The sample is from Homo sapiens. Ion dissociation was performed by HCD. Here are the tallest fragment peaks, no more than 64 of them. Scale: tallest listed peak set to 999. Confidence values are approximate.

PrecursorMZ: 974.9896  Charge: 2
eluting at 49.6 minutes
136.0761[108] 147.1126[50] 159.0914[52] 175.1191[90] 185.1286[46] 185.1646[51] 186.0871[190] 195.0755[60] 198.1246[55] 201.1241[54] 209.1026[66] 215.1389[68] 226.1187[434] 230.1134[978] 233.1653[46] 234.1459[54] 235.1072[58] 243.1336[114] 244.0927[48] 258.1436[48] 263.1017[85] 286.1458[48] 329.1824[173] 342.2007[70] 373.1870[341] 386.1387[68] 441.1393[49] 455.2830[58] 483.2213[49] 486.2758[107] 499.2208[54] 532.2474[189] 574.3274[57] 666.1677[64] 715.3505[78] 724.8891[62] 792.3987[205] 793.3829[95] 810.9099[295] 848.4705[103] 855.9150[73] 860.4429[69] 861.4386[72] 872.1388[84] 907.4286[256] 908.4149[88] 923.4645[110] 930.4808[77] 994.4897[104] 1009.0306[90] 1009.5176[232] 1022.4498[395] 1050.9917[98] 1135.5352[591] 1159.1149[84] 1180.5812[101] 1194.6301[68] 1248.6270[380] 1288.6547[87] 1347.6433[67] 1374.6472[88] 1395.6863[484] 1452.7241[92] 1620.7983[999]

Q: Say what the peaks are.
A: 175.1191 [y1] | 198.1246 [int. PQ-CO] | 226.1187 [int. PQ] | 230.1134 [b2] | 235.1072 [int. DF-CO] | 263.1017 [int. DF] | 329.1824 [b3] | 342.2007 [int. ILD] | 373.1870 [int. PQF] | 532.2474 [y4] | 792.3987 [y6] | 810.9099 [y13²⁺] | 860.4429 [y14²⁺] | 907.4286 [y7] | 1022.4498 [y8] | 1135.5352 [y9] | 1248.6270 [y10] | 1395.6863 [y11] | 1620.7983 [y13]

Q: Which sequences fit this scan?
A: TQVPQFILDDFIQNDR
Conf.: near certain, 99%
Other contenders: -

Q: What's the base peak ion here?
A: The peak at m/z 1620.7983 comes from y13, that is, the last 13 residues (PQFILDDFIQNDR), charge 1+.

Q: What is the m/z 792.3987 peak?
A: Ion y6 is the peak at m/z 792.3987: the last 6 residues (FIQNDR), charge 1+.

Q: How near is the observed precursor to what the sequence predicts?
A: m/z (calc) = 974.9918; error = -2.3 ppm.